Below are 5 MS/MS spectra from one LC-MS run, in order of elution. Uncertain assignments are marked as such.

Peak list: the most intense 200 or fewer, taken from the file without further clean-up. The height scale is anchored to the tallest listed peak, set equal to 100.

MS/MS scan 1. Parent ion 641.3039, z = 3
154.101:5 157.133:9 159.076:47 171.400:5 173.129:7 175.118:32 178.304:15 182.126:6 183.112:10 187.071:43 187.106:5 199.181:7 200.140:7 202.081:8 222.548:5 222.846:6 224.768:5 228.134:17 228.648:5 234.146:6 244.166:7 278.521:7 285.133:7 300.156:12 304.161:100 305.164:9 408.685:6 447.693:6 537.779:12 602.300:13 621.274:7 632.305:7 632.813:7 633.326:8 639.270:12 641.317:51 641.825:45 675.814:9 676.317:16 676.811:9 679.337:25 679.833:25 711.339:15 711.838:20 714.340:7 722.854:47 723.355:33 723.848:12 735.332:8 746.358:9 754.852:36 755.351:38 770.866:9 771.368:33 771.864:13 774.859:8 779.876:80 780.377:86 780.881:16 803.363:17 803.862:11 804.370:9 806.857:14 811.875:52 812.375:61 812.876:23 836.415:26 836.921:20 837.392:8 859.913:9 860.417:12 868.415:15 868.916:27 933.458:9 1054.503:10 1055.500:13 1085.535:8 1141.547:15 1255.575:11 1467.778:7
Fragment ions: no assignments
Likeliest peptide: none found

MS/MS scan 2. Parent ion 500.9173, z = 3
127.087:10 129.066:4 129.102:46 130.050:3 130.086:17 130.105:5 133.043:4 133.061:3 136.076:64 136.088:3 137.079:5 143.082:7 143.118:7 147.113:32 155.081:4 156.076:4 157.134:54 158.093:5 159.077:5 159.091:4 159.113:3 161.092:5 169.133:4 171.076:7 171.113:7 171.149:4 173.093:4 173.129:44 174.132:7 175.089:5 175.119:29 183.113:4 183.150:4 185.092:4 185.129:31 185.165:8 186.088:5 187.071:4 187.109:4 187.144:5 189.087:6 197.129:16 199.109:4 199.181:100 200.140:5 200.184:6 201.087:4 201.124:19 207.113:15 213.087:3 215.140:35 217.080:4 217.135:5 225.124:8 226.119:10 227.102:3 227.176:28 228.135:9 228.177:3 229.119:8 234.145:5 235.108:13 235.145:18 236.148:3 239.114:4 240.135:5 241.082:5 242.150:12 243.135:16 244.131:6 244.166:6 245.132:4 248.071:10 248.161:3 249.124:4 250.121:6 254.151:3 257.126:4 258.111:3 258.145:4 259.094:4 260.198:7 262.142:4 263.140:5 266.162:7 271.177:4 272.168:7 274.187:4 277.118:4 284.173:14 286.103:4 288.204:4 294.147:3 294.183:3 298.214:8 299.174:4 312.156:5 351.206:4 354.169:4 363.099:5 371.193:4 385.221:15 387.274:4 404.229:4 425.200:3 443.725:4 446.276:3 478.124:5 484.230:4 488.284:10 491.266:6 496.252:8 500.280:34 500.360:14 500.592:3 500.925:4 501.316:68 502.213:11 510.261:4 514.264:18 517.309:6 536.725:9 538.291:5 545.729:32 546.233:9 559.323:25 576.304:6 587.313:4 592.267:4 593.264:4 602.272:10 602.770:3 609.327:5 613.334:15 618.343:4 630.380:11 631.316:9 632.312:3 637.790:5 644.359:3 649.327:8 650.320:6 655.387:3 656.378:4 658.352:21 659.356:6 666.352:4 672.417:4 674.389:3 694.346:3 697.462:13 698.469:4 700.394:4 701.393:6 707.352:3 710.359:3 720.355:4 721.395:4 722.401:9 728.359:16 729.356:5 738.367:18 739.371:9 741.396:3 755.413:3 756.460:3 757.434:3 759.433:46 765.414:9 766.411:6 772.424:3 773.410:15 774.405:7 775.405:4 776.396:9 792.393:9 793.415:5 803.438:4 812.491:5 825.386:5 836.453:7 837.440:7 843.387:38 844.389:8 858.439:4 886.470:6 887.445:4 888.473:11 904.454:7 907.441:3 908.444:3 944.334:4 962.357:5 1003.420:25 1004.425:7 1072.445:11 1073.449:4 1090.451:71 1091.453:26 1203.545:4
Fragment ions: no assignments
Likeliest peptide: no confident match

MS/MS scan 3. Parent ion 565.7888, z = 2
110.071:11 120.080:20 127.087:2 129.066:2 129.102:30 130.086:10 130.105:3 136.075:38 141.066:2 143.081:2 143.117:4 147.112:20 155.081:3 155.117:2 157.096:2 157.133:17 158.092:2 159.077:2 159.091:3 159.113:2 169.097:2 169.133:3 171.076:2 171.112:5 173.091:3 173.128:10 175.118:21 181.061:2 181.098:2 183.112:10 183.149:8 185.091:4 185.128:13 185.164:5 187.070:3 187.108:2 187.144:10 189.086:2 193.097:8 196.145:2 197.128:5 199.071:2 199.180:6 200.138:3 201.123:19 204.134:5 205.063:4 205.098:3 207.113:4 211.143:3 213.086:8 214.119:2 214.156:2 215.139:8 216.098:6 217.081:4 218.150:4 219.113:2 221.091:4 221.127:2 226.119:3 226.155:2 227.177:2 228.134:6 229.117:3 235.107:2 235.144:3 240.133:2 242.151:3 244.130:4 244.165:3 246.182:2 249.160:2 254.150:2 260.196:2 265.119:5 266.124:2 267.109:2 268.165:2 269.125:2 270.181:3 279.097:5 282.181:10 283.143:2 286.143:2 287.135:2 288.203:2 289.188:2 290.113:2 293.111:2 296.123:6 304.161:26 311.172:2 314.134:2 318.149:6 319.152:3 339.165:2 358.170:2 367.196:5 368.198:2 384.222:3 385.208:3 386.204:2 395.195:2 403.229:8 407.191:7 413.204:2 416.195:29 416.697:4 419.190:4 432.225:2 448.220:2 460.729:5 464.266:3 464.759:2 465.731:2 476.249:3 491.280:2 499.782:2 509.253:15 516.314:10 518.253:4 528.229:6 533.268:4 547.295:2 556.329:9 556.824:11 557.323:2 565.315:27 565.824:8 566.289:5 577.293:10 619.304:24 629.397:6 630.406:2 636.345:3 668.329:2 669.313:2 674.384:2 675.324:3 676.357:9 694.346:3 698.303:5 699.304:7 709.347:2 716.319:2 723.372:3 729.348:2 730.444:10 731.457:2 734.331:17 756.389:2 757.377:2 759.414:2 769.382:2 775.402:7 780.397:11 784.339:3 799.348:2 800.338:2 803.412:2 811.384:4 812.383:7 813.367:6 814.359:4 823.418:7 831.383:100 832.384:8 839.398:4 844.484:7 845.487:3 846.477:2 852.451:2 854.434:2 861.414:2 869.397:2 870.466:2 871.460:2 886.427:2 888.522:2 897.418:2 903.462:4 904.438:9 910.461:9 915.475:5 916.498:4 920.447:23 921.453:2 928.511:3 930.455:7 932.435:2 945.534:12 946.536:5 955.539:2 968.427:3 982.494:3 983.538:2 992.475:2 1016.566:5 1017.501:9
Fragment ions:
y7 831.383
y7^2+ 416.195
y2 304.161
y5 619.304
y1 175.118
b2 201.123
y6 734.331
b3-H2O 282.181
a2 173.128
b2-H2O 183.112
y7 13C 832.384
y8 930.455
y7-H2O^2+ 407.191
internal-PDT-H2O 296.123
y7-H2O 813.367
internal-PDTVD 528.229
y7^2+ 13C 416.697
y3 419.190
y7-NH3 814.359
y4 518.253
internal-PDT 314.134
y6-H2O 716.319
y1-NH3 158.092
y8^2+ 465.731
y2-NH3 287.135
internal-VPDT 413.204
Likeliest peptide: LSVPDTVDER [99%]
Mods: none
Theoretical neutral mass: 1129.5615 Da
Precursor error: +1.4 ppm
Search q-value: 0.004

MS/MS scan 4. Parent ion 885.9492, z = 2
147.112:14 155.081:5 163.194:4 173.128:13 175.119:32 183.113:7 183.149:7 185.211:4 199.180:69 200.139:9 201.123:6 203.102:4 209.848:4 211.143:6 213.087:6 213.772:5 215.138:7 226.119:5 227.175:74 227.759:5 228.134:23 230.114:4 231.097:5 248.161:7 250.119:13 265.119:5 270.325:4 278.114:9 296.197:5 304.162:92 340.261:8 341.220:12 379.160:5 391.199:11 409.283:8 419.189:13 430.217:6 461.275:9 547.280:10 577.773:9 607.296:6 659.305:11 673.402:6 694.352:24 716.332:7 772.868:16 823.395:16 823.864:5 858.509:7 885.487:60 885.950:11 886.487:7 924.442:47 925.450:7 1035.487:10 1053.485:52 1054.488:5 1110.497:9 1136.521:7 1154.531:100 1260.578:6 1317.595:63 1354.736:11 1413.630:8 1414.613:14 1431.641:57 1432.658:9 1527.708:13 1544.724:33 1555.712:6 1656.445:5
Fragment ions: no assignments
Likeliest peptide: no reliable match

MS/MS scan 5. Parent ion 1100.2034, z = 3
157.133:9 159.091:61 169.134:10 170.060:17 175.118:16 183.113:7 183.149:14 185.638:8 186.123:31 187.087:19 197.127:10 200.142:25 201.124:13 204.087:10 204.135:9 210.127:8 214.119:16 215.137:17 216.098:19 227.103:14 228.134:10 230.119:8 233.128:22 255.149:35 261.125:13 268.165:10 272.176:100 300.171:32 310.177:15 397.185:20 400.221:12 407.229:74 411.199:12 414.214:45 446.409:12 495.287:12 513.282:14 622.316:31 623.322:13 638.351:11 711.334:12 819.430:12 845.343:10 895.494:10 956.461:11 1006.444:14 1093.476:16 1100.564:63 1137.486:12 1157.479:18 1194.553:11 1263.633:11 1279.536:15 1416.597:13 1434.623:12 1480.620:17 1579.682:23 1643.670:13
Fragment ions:
a2 272.176
y3 407.229
immonium W 159.091
b3 414.214
b2 300.171
internal-NV-CO 186.123
y5 622.316
y13-CH4SO 1579.682
internal-PY-CO 233.128
b3-NH3 397.185
internal-NT 216.098
y10 1157.479
y12 1480.620
internal-TL 215.137
y10-CH4SO 1093.476
internal-NV 214.119
y2 310.177
y9-CH4SO 1006.444
b4 513.282
internal-PY 261.125
internal-VT 201.124
y5 13C 623.322
y13 1643.670
internal-NTLA 400.221
internal-TL-H2O 197.127
internal-IN 228.134
internal-VT-H2O 183.113
Likeliest peptide: WINVNTLALVTETTVYHWSM[+15.9949]EGDSQPYK [90%]
Mods: oxidation on M20
Theoretical neutral mass: 3297.5652 Da
Precursor error: +7.0 ppm
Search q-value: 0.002

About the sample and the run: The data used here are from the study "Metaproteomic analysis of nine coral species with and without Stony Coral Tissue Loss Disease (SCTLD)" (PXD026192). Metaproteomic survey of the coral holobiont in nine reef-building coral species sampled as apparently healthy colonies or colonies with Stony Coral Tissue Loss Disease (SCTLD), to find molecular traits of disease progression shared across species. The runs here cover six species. Coral skeleton with tissue was lysed in 5% SDS by brushing and tip sonication, then reduced (DTT), alkylated (CAA) and trypsin-digested on micro S-traps; label-free bottom-up LC-MS/MS on an Orbitrap Fusion Lumos. Sample conditions: organism: Meandrina meandrites; material: coral nubbin (tissue with skeleton). Digested with trypsin. Recorded on Orbitrap Fusion Lumos.